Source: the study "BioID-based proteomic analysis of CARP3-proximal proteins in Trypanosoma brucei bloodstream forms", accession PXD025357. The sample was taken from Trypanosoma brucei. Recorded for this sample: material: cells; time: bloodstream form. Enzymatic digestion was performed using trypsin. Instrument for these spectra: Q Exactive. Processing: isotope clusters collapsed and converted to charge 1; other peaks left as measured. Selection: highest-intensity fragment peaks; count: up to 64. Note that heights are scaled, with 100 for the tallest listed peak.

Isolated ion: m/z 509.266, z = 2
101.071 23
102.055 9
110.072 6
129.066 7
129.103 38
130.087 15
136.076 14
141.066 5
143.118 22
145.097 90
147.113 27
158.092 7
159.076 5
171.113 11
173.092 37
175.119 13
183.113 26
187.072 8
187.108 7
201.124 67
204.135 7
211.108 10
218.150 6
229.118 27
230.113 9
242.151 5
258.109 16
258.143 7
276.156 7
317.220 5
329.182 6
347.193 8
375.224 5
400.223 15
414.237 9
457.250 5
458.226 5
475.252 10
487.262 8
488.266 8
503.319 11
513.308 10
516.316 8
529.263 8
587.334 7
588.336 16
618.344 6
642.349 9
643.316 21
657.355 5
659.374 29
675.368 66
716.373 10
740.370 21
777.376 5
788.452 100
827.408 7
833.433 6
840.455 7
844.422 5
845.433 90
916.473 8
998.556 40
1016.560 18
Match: TAGEALQEAK
Probability: 99%
Other contenders: none close
Formula: C42H72N12O17
Explained intensity: 46%
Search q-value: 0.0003
Precursor neutral mass: 1016.517 Da
Stretches of unproven order: none
Matched peaks: y1 = 147.113; y2 = 218.150; y3 = 347.193; y4 = 475.252; y5 = 588.336; y6 = 659.374; y8 = 845.433; y9 = 916.473; b2 = 173.092; b3 = 230.113; y1-H2O = 129.103; y1-NH3 = 130.087; y2-NH3 = 201.124; y3-H2O = 329.182; y4-NH3 = 458.226; y6-NH3 = 642.349; a2 = 145.097; int. AGE = 258.109; Q immonium = 101.071; E immonium = 102.055